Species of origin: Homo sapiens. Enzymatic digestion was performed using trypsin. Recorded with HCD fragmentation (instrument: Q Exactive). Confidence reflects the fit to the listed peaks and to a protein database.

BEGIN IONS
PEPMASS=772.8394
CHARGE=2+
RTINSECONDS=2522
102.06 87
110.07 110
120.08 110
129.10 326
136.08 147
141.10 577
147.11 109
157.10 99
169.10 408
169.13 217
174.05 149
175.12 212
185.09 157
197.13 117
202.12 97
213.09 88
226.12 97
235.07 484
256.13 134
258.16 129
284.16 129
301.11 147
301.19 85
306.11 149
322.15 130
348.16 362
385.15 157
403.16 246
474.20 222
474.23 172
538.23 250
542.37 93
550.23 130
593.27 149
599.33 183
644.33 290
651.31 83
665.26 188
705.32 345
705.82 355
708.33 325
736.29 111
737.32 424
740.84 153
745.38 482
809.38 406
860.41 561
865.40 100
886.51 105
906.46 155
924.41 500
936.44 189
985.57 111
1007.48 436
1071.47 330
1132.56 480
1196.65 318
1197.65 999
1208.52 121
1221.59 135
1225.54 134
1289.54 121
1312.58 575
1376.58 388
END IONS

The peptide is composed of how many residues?
13 residues long.

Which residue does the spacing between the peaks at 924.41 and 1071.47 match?
The gap equals 147.06 and corresponds to phenylalanine (F), which has a residue mass of 147.07.

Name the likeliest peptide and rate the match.
APSW[Dioxidation]FDTGLSEM[Oxidation]R [good, 90%]

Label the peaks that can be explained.
y1 = 175.12, y2 = 322.15, y4 = 538.23, y5 = 651.31, y6 = 708.33, y7 = 809.38, y8 = 924.41, y9 = 1071.47, y10 = 1289.54, y11 = 1376.58, y12 2+ = 737.32, b2 = 169.10, b3 = 256.13, b4 = 474.20, b6 = 736.29, y2-CH4SO = 258.16, y4-CH4SO = 474.23, y6-CH4SO = 644.33, y7-CH4SO = 745.38, y8-CH4SO = 860.41, y9-CH4SO = 1007.48, y10-CH4SO = 1225.54, y11-CH4SO = 1312.58, y12-CH4SO 2+ = 705.32, a2 = 141.10, parent-CH4SO 2+ = 740.84, internal PSW[Dioxidation]-H2O = 385.15, internal PSW[Dioxidation] = 403.16, internal PSW[Dioxidation]F = 550.23, internal PSW[Dioxidation]FD = 665.26, E immonium = 102.06, F immonium = 120.08, y12-CH4SO 2+ 13C = 705.82